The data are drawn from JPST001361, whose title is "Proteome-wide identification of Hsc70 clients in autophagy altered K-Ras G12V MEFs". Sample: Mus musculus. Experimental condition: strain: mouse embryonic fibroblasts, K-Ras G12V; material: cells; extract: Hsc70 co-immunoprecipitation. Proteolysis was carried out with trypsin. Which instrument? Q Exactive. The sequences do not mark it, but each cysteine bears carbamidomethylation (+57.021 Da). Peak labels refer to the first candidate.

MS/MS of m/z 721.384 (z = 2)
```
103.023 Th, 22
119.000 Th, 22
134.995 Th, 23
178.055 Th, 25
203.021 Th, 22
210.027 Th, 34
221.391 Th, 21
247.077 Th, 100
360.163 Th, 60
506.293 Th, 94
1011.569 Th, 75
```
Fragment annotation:
1011.569,y9
506.293,y9 2+
247.077,b2 +MD
360.163,b3 +L
Matches:
1. MDLAPPEDVLLTK (very likely)
Elemental formula: C64H108N14O21S
Monoisotopic mass: 1440.7534 Da
Bond coverage: 3 of 12
Protein's organism: Mus musculus
Precursor neutral mass: 1440.753 Da
Residues the ladder does not order: M1-D2, P5-K13